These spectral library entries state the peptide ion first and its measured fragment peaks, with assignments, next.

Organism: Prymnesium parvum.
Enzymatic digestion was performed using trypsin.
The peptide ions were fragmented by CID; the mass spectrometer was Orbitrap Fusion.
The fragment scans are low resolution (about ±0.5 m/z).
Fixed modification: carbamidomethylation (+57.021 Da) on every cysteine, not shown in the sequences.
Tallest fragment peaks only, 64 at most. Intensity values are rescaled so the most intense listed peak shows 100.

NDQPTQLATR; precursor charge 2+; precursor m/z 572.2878
175.1 Th, 2 = y1
202.1 Th, 1
212.0 Th, 1
226.1 Th, 2
230.1 Th, 9 = b2
244.2 Th, 1
247.2 Th, 1
276.2 Th, 7 = y2
282.1 Th, 1
323.1 Th, 3
324.1 Th, 3
331.3 Th, 5
340.2 Th, 4 = b3-H2O
341.1 Th, 6 = b3-NH3
347.2 Th, 10 = y3
358.1 Th, 34 = b3
393.8 Th, 3 = y7(2+)
448.7 Th, 6
449.3 Th, 3
454.2 Th, 1
455.2 Th, 2
457.8 Th, 14 = y8(2+)
460.4 Th, 8 = y4
464.7 Th, 4
465.2 Th, 1
470.2 Th, 1
473.7 Th, 3
513.6 Th, 2
515.3 Th, 4 = y9(2+)
520.3 Th, 3
522.0 Th, 2
522.3 Th, 36
522.8 Th, 17
523.4 Th, 1
546.3 Th, 2
554.3 Th, 4
554.8 Th, 4
555.3 Th, 3
556.2 Th, 2
557.3 Th, 1
563.2 Th, 20 = precursor-H2O(2+)
563.8 Th, 12
588.4 Th, 3 = y5
622.3 Th, 1
684.3 Th, 2 = b6
689.4 Th, 5 = y6
768.5 Th, 3 = y7-H2O
780.4 Th, 2
785.9 Th, 1
786.5 Th, 100 = y7
797.4 Th, 4 = b7
812.5 Th, 3
818.5 Th, 5
819.4 Th, 1
851.5 Th, 2 = b8-NH3
868.5 Th, 3 = b8
883.4 Th, 1
914.6 Th, 8 = y8
929.4 Th, 1
946.5 Th, 7
947.4 Th, 2
969.5 Th, 1 = b9
996.5 Th, 3
1043.5 Th, 1
Certainty: 99%